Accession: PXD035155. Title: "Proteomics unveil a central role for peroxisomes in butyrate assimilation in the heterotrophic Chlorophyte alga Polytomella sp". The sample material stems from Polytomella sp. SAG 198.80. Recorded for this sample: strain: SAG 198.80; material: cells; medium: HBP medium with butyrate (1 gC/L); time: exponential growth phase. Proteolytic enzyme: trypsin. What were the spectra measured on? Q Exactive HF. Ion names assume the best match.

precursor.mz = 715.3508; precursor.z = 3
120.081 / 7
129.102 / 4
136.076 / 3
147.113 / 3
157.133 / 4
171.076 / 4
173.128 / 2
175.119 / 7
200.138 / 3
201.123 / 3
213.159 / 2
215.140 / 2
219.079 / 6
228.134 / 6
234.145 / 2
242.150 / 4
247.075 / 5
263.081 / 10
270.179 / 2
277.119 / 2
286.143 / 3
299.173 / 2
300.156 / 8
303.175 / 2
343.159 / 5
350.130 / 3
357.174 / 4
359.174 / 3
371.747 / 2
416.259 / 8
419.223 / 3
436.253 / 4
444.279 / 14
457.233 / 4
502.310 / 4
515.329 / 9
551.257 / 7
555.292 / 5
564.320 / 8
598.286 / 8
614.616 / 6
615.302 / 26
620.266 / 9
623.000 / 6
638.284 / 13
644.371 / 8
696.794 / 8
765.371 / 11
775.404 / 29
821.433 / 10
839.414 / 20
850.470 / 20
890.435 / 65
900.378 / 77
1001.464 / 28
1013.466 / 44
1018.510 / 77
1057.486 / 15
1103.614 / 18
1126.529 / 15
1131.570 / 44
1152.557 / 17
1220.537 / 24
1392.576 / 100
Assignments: immonium F (120.081), int(LS-CO) (173.128), y1 (175.119), int(LS) (201.123), int(VL) (213.159), int(DM-CO) (219.079), int(LQ) (242.150), int(DM) (247.075), y2 (303.175), int(NEL) (357.174), y3 (416.259), y4 (515.329), b5 (551.257), b6-H2O (620.266), b6 (638.284), y5 (644.371), y6 (775.404), y7 (890.435), b8 (900.378), y8-NH3 (1001.464), b9 (1013.466), y8 (1018.510), b10 (1126.529), y9 (1131.570)
Putative peptide: HGNELSFDILQDMEVLQR (confidence 99%)
Elemental formula: C92H146N26O31S
Error: -2.9 ppm
Intensity explained: 54%
Order not fixed by the main ion series: H1-L5, F7-D8